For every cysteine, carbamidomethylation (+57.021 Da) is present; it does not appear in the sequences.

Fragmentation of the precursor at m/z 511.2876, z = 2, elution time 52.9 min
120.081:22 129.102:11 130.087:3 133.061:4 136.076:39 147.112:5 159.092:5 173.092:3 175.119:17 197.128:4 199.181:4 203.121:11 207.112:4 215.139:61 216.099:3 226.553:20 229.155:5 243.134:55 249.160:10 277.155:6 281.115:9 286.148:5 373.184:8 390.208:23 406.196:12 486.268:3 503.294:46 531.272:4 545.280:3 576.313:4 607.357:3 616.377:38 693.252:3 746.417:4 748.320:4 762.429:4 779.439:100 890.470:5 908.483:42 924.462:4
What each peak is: y1 = 175.119, y3 = 390.208, y4 = 503.294, y5 = 616.377, y6 = 779.439, y7 = 908.483, b2 = 243.134, b3 = 406.196, y2-NH3 = 286.148, y3-NH3 = 373.184, y4-NH3 = 486.268, y7-H2O = 890.470, a2 = 215.139, int. SQ = 216.099, int. YL-CO = 249.160, int. YL = 277.155, Y immonium = 136.076
Suggested sequence: IEYLLSQR, 99%
Explained intensity: 77%; Organism: Fervidobacterium changbaicum; Precursor neutral mass: 1020.561 Da; Specificity: one end was not made by the enzyme; Order not fixed by the main ion series: S6-Q7

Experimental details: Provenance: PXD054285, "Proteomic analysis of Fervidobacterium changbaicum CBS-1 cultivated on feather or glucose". Taxon: Fervidobacterium changbaicum. Recorded for this sample: strain: CBS-1; genome: CP026721. Proteolytic enzyme: trypsin. MS used: Orbitrap Exploris 480.